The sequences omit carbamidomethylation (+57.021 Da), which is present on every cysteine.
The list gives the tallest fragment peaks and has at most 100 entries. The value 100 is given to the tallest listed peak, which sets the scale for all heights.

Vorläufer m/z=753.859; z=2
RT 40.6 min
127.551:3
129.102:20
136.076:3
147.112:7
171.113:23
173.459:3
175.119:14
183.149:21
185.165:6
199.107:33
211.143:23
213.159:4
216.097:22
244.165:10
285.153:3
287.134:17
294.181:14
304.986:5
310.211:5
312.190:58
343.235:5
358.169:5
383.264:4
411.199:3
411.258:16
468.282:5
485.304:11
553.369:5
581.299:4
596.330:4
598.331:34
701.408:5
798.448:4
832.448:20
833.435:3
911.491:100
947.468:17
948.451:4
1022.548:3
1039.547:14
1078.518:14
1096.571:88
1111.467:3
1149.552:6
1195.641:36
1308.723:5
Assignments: 147.112 y1, 244.165 y2, 701.408 y6, 832.448 y7, 947.468 y8, 1078.518 y9, 1149.552 y10, 216.097 b2, 287.134 b3, 358.169 b4, 129.102 y1-H2O, 411.199 b5-H2O
Peptide candidates:
1. TNAAAMN(deam)MGRPFPK [almost certain, 98%]
Elemental formula: C64H103N19O19S2 | Cleavages seen: 9 of 13 | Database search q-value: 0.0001 | Protein: La-related protein 4 (Larp4, Q8BWW4) | Residues: 354-367 | Species: Mus musculus | Residues the ladder does not order: T1-N2, G9-F12

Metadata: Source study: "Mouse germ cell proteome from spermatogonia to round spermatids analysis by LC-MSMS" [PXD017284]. This sample is of Mus musculus origin. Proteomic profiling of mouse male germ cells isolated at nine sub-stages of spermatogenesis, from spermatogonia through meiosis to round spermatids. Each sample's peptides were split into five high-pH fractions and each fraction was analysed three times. Recorded for this sample: material: male germ cells; fraction: fraction 4. The protease used was trypsin. Mass spectrometer Q Exactive HF, fragmentation HCD.